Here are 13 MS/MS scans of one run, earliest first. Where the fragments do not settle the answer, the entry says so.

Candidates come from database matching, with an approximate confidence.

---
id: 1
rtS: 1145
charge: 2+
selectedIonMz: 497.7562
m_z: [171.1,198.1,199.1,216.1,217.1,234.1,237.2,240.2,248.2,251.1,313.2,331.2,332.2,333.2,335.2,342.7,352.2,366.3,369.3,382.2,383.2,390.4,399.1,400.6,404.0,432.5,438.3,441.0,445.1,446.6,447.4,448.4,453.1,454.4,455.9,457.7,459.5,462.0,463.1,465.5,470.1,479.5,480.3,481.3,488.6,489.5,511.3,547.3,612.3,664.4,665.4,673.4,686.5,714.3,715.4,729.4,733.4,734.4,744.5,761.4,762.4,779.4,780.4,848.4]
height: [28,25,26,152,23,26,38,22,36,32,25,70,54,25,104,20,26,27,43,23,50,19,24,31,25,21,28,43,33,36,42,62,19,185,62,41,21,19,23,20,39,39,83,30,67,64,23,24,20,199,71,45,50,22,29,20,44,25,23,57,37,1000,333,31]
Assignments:
y7 779.4
y7 13C 780.4
y6 664.4
y8^2 454.4
b2 216.1
y3 335.2
y6 13C 665.4
b3 331.2
y7-H2O 761.4
y2 248.2
b8 848.4
b2-NH3 199.1
b3-H2O 313.2
b2-H2O 198.1
b5 547.3
b7-H2O 729.4
Suggested sequence: SKN[Deamidated]SEISTK
Estimated confidence: 0.99
Theoretical neutral mass: 993.4979 Da; Cleavages seen: 7 of 8; Neutral mass: 993.498 Da; Residues whose order the peaks leave open: S4-E5

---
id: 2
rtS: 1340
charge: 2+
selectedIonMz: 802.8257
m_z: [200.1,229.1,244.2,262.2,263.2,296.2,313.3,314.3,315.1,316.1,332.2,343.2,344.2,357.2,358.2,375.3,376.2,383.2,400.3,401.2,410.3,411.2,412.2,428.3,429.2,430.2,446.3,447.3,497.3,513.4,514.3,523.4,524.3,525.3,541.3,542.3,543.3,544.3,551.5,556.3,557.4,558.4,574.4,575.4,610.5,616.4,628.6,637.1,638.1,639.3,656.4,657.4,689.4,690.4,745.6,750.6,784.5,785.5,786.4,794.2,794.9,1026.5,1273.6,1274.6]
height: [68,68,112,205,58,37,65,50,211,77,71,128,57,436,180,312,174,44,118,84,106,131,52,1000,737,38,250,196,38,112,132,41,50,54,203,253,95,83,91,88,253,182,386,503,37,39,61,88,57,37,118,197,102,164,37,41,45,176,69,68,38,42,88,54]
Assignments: no ion series assigned
Suggested sequence: no peptide assigned
Neutral mass: 1603.637 Da

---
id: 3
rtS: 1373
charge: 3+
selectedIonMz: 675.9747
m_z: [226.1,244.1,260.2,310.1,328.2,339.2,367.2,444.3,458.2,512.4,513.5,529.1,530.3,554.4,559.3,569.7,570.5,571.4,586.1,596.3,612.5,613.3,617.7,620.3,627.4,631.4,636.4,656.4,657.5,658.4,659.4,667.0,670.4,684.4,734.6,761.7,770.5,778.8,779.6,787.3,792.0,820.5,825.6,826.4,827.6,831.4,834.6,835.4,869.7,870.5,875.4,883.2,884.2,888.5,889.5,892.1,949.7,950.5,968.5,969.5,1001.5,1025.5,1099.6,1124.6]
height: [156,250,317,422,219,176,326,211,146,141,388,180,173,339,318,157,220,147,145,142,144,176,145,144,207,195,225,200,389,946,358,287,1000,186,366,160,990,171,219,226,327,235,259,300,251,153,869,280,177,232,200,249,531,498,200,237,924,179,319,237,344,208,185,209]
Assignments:
b16^2 770.5
y19^2 949.7
b17^2 834.6
b18^2 884.2
y9 888.5
y10^2 513.5
y15^2 734.6
b10 1001.5
y16^2 792.0
b5 559.3
y2 260.2
b17-H2O^2 825.6
b2 244.1
y18^2 892.1
y9-H2O 870.5
b8 787.3
b4 444.3
y10 1025.5
y9 13C 889.5
b14^2 684.4
b11^2 569.7
b2-H2O 226.1
y8 831.4
y12^2 620.3
Suggested sequence: KDEADGGNVDHGGDGN[Deamidated]QVIK
Estimated confidence: 0.85
Could also be: KDEADGGNVDHGGDGNQ[Deamidated]VIK, probability 0.10
The fragments leave the site open.
Theoretical neutral mass: 2024.9035 Da; Cleavages seen: 12 of 19; Neutral mass: 2024.902 Da; Residues whose order the peaks leave open: E3-A4, G6-N8, V9-D10, G13-D14, G15-N16, I19-K20

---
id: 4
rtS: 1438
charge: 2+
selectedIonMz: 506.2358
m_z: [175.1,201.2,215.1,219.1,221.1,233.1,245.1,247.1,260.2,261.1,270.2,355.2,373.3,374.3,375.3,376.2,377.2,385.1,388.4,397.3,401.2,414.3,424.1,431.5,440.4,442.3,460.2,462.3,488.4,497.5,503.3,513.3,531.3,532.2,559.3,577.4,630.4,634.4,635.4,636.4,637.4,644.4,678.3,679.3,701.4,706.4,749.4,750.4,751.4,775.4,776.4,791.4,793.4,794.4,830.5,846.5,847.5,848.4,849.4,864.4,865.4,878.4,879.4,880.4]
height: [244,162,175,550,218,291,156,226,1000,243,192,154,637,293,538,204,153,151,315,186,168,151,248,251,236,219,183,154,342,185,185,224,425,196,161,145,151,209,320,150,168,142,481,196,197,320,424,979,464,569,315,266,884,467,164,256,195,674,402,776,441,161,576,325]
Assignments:
b7 793.4
b8 864.4
y8 848.4
b7-H2O 775.4
y2 219.1
y6 678.3
b7 13C 794.4
b8 13C 865.4
y8 13C 849.4
b6 706.4
b7-H2O 13C 776.4
y7 791.4
b2 221.1
y6 13C 679.3
parent-H2O^2 497.5
b5-H2O 559.3
b4 462.3
b5 577.4
Suggested sequence: YGIKN[Deamidated]ESAE
Estimated confidence: 0.99
Theoretical neutral mass: 1010.4557 Da; Cleavages seen: 8 of 8; Neutral mass: 1010.457 Da; Residues whose order the peaks leave open: none

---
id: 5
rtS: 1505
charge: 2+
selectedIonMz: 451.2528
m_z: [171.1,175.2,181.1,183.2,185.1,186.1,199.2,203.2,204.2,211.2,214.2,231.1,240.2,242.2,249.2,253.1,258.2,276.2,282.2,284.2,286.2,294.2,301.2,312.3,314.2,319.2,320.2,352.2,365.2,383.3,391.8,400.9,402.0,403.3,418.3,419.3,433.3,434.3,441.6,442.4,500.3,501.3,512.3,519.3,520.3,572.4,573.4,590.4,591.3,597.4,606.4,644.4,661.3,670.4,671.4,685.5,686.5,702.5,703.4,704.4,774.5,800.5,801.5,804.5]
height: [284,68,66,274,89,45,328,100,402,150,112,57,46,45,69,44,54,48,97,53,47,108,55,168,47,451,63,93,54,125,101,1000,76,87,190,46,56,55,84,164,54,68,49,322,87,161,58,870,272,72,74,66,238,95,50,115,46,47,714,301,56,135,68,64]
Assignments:
y8^2 400.9
y6 590.4
y7 703.4
y3 319.2
y2 204.2
b2 199.2
y5 519.3
y7 13C 704.4
a2 171.1
y6 13C 591.3
y4 418.3
b3 312.3
parent-H2O^2 442.4
y6-H2O 572.4
y8 800.5
b4 383.3
y7-H2O 685.5
b3-H2O 294.2
y7^2 352.2
y5 13C 520.3
y5-H2O 501.3
y8 13C 801.5
b2-H2O 181.1
y3-H2O 301.2
b4-H2O 365.2
a3 284.2
y4 13C 419.3
Suggested sequence: TPLATVN[Deamidated]GK
Estimated confidence: 0.99
Theoretical neutral mass: 900.4916 Da; Cleavages seen: 7 of 8; Neutral mass: 900.491 Da; Residues whose order the peaks leave open: G8-K9

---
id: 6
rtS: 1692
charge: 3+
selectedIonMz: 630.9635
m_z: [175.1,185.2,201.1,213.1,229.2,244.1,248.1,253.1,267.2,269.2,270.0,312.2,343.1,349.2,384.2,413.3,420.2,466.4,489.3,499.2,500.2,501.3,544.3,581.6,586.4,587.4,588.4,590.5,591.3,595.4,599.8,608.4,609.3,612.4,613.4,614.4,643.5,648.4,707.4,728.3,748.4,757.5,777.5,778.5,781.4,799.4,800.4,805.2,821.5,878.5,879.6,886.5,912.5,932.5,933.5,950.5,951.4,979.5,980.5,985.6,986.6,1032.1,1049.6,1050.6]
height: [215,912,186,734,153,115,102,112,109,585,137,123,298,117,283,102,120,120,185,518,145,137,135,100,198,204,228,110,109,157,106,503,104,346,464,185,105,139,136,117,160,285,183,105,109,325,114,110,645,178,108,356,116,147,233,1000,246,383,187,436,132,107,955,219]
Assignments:
b4^2 213.1
b12-H2O^2 613.4
y9 979.5
b8 799.4
y9 13C 980.5
y7 777.5
y8 878.5
y6 648.4
y4 420.2
b7 728.3
y3 349.2
b9 912.5
b8 13C 800.4
b2 267.2
y8 13C 879.6
y7 13C 778.5
y2 248.1
Suggested sequence: EHGTMN[Deamidated]GAITTEDIATTK
Estimated confidence: 0.85
Theoretical neutral mass: 1889.8677 Da; Cleavages seen: 11 of 17; Neutral mass: 1889.869 Da; Residues whose order the peaks leave open: E1-H2, G3-T4, M5-G7, D13-I14, T17-K18

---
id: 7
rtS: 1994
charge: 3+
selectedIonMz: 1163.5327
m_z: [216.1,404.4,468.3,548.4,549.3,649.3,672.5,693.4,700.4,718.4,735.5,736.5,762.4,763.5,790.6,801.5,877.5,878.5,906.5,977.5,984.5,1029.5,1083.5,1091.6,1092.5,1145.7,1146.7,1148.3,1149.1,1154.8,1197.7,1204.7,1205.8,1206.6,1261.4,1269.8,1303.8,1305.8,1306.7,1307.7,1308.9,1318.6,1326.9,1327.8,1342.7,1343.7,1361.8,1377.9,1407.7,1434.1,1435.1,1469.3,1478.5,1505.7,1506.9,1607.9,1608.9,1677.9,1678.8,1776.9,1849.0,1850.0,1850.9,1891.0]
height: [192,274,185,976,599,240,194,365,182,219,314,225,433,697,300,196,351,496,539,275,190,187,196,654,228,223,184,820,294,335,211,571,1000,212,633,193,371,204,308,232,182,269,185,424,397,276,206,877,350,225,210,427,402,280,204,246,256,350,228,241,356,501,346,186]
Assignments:
y23^2 1205.8
y26^2 1377.9
y22^2 1148.3
y12 1091.6
y13 1204.7
y10 906.5
y14 1303.8
y7 693.4
b7 735.5
y11 977.5
y4 404.4
y12 13C 1092.5
y27^2 1434.1
b7-NH3 718.4
y24^2 1269.8
b2 216.1
y25^2 1326.9
Suggested sequence: NTDGFSLTDQN[Deamidated]GQQYQSHYVINAGGVSSDAVSK
Estimated confidence: 0.80
Neutral mass: 3487.576 Da

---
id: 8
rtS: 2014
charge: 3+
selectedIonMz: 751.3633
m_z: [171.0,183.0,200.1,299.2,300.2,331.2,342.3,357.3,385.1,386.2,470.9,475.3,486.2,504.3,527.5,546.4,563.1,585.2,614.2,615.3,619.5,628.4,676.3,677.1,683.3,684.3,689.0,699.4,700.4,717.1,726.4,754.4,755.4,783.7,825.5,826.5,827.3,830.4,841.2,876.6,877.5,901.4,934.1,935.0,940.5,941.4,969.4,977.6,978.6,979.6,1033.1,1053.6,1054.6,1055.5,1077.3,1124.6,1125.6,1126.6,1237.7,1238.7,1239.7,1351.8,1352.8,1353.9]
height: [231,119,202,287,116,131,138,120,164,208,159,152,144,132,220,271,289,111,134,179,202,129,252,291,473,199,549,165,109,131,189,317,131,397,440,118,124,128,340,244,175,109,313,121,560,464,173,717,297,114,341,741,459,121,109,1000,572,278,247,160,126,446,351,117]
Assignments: no ion series assigned
Suggested sequence: no reliable match
Neutral mass: 2251.068 Da

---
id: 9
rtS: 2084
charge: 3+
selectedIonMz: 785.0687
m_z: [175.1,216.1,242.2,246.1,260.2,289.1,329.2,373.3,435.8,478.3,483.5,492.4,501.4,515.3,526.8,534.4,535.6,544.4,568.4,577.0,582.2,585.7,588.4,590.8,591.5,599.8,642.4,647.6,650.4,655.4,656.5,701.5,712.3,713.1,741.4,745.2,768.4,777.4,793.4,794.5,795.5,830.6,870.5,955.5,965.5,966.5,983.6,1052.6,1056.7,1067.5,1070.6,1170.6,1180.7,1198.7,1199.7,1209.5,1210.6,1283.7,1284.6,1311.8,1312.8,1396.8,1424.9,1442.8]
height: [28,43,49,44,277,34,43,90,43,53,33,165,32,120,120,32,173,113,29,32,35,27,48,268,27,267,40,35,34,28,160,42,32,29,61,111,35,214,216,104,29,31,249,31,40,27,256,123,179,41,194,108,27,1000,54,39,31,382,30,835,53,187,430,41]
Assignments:
b6-NH3 793.4
y7 745.2
b6-NH3 13C 794.5
y7^2 or y3 373.3
y12^2 650.4
y1 175.1
Suggested sequence: LERWKPENVQAQQGPAM[Oxidation]TPR selected as M+1
Estimated confidence: 0.95
Theoretical neutral mass: 2351.1804 Da; Cleavages seen: 3 of 19; Neutral mass: 2352.184 Da (M+1 peak); Residues whose order the peaks leave open: L1-N8, V9-Q13, G14-P19

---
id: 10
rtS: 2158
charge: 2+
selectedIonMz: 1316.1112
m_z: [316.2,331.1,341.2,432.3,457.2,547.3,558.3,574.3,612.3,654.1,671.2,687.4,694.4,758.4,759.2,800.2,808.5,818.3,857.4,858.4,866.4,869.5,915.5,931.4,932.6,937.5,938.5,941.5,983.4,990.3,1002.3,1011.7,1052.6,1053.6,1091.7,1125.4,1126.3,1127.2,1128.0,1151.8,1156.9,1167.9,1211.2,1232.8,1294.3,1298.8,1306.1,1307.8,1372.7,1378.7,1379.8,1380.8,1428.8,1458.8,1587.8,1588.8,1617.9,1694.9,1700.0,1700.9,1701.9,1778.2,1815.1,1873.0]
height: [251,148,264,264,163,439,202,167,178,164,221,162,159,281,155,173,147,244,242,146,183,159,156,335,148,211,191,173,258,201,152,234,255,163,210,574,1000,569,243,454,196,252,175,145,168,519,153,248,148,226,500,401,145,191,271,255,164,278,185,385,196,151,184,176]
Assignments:
y5 547.3
y15 1700.9
b8 931.4
b14 1694.9
y14 1587.8
y4 432.3
y14 13C 1588.8
y10 1052.6
b7 818.3
b6 671.2
y9 937.5
y15 13C 1701.9
y13 1458.8
y8 866.4
b7-H2O 800.2
b6-NH3 654.1
y10 13C 1053.6
y6 694.4
b8 13C 932.6
b3 331.1
Suggested sequence: TDNPNEFIIEYKDDATAFN[Deamidated]GEVK
Estimated confidence: 0.98
Theoretical neutral mass: 2630.2024 Da; Cleavages seen: 12 of 22; Neutral mass: 2630.208 Da; Residues whose order the peaks leave open: T1-N3, P4-E6, Y11-D13, T16-A17, G20-K23

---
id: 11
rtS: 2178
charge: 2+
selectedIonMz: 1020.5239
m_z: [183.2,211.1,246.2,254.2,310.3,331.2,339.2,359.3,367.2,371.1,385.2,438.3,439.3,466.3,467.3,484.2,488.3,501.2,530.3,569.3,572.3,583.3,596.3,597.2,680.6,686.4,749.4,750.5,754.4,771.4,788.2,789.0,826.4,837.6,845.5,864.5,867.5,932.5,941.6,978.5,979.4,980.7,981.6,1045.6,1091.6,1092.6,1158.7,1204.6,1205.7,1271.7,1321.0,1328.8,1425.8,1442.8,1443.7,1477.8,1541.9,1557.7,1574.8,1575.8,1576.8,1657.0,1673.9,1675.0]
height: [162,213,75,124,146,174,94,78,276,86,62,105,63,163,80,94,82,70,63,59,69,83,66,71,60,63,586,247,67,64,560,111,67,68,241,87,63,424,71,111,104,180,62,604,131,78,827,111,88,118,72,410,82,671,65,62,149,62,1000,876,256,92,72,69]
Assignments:
y14 1574.8
y14 13C 1575.8
b12-H2O 1158.7
y6 749.4
y14^2 788.2
b4 367.2
y6 13C 750.5
b5 466.3
y9 1091.6
b3 254.2
y10 1204.6
y8 978.5
a5 438.3
a4 339.2
y10 13C 1205.7
y7 864.5
y9 13C 1092.6
y15 1673.9
y15 13C 1675.0
y15^2 837.6
y14-NH3 1557.7
y13 1477.8
Suggested sequence: GVPIVPGTDIINDPNEAYR
Estimated confidence: 0.99
Theoretical neutral mass: 2039.0324 Da; Cleavages seen: 9 of 18; Neutral mass: 2039.033 Da; Peptide ends: one end was not made by the enzyme; Residues whose order the peaks leave open: G1-P3, G7-D9, P14-R19

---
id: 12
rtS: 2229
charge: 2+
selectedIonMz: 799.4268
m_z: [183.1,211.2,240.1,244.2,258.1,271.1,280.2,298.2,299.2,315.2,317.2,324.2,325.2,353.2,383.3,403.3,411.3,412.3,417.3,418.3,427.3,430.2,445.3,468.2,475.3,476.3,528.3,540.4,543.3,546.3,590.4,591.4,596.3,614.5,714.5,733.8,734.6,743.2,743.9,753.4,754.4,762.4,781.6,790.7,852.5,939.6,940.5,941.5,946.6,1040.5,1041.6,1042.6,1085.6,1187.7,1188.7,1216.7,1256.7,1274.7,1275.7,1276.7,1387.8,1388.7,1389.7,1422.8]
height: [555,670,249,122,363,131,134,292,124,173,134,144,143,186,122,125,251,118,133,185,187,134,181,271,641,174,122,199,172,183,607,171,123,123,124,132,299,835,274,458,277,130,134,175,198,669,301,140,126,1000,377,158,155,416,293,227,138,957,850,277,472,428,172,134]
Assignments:
y10 1040.5
y12 1274.7
y12 13C 1275.7
y14^2 743.2
b2 211.2
y9 939.6
y5 475.3
y6 590.4
a2 183.1
y13 1387.8
y7 753.4
y13 13C 1388.7
y11 1187.7
y10 13C 1041.6
y9 13C 940.5
y11 13C 1188.7
y7 13C 754.4
b4 411.3
b5-H2O 540.4
y8 852.5
y4 418.3
parent-H2O^2 790.7
y5 13C 476.3
y6 13C 591.4
b3 324.2
y3 317.2
a4 383.3
Suggested sequence: IPLSFTSVYN[Deamidated]GTGIK
Estimated confidence: 0.98
Theoretical neutral mass: 1596.8399 Da; Cleavages seen: 12 of 14; Neutral mass: 1596.839 Da; Residues whose order the peaks leave open: G13-K15

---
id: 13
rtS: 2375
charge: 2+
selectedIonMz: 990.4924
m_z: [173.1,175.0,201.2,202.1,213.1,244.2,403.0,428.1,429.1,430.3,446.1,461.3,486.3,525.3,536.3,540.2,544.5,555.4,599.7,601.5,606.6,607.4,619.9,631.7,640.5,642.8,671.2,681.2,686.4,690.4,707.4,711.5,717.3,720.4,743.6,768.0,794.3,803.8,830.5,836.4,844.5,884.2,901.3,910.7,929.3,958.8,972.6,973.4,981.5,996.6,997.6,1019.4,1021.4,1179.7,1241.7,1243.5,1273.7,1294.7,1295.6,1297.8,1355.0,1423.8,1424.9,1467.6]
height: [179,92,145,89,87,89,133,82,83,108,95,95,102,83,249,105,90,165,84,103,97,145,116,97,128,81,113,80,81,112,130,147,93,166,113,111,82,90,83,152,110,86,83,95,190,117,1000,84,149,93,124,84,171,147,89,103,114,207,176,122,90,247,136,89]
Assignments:
y4 536.3
y13 1423.8
y12 1294.7
a2 173.1
y12 13C 1295.6
y9 1021.4
y6 720.4
parent-H2O^2 981.5
y11 1179.7
y5 607.4
b2 201.2
y13 13C 1424.9
b5-NH3 540.2
b12-NH3 1243.5
b4 429.1
a8 830.5
b6 686.4
Suggested sequence: SLIDQEN[Deamidated]GTETALAFIEK
Estimated confidence: 0.99
Theoretical neutral mass: 1978.9735 Da; Cleavages seen: 9 of 17; Neutral mass: 1978.970 Da; Residues whose order the peaks leave open: S1-L2, I3-D4, G8-T9, E10-A12, F15-K18

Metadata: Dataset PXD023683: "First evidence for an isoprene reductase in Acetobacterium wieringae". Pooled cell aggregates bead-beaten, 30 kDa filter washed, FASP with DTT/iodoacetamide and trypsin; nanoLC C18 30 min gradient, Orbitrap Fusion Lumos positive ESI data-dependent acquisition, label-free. Conditions of this sample: organism: enrichment culture (Acetobacterium wieringae and Comamonas sp.); material: cells; medium: H2/bicarbonate minimal medium; treatment: no isoprene; time: 10 days. Protein digestion was performed with trypsin. Setup: Orbitrap Fusion Lumos, HCD. Fragments were measured at unit resolution, so match them within 0.5 m/z.